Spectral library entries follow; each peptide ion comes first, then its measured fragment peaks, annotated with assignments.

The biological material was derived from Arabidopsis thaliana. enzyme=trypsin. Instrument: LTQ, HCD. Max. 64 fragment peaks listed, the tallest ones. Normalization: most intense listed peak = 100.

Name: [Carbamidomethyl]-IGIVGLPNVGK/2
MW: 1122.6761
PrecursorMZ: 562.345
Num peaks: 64
120.081 16
129.102 18 y1-H2O
130.064 4
130.086 5 y1-NH3
136.075 24
143.117 100 a1
147.112 8 y1
158.092 4
159.091 4
167.092 6
171.112 5 b1
173.128 6
175.118 13
177.102 4
183.112 8
183.148 5 internal-LP-CO
185.164 5
199.179 3
200.139 12 a2
201.123 7
204.133 9 y2
211.144 3 internal-LP
212.102 13 internal-PN
226.118 4
228.133 83 b2
240.132 4
249.158 3
251.101 5
258.143 4
261.122 3
268.201 4
272.171 4
279.095 4
296.194 3
300.191 3
303.201 6 y3
311.171 11 internal-PNV
313.222 4 a3
339.199 5
341.217 19 b3
353.216 4
368.192 5 internal-PNVG
412.288 3 a4
440.283 3 b4
481.277 6
496.284 4
497.270 4 y5-NH3
514.297 57 y5
516.289 7
541.348 8
580.346 4
589.783 4
609.316 3
627.375 5 y6
629.366 4
646.322 4
684.402 26 y7
722.392 3
726.429 7
783.469 27 y8
896.562 8
897.552 3
953.577 18 y10
1004.506 5
Probability correct: 0.85